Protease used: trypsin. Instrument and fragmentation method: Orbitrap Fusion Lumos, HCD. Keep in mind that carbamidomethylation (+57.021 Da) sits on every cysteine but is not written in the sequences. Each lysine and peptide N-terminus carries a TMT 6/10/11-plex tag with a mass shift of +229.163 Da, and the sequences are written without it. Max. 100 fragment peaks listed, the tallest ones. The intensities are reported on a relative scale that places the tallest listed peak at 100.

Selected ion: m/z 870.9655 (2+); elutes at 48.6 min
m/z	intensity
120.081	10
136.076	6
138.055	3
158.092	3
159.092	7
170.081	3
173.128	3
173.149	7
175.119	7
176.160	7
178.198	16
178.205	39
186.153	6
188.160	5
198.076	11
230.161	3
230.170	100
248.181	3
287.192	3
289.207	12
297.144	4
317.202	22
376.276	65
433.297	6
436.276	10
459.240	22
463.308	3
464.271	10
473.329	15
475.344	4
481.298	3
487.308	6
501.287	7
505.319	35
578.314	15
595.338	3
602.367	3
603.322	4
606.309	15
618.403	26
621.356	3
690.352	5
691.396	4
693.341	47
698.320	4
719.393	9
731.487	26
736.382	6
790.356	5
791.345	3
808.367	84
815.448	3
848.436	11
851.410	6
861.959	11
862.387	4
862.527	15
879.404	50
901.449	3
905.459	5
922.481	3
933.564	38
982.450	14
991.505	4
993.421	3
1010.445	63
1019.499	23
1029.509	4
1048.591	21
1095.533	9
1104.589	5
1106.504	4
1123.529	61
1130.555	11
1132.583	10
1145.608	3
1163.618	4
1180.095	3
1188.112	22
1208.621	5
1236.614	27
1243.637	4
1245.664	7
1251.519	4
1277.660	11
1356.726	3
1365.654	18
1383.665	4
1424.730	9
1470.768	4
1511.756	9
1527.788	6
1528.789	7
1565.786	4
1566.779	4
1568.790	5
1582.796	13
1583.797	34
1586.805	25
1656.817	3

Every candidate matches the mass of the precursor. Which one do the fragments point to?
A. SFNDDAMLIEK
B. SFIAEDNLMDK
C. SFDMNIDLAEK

It is A, SFNDDAMLIEK. b and y ions that find a matching peak: 20 for A, 6 for B and 8 for C.

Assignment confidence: 0.99
Marked peaks: 376.276 -> y1; 505.319 -> y2; 618.403 -> y3; 731.487 -> y4; 862.527 -> y5; 933.564 -> y6; 1048.591 -> y7; 1163.618 -> y8; 1277.660 -> y9; 1424.730 -> y10; 317.202 -> b1; 464.271 -> b2; 578.314 -> b3; 693.341 -> b4; 808.367 -> b5; 879.404 -> b6; 1010.445 -> b7; 1123.529 -> b8; 1236.614 -> b9; 1365.654 -> b10; 487.308 -> y2-H2O; 1145.608 -> y8-H2O; 790.356 -> b5-H2O; 791.345 -> b5-NH3; 862.387 -> b6-NH3; 993.421 -> b7-NH3; 1106.504 -> b8-NH3; 289.207 -> a1; 436.276 -> a2; 851.410 -> a6; 982.450 -> a7; 1095.533 -> a8; 1208.621 -> a9; 861.959 -> parent-H2O^2; 120.081 -> imm(F); 230.170 -> tag ion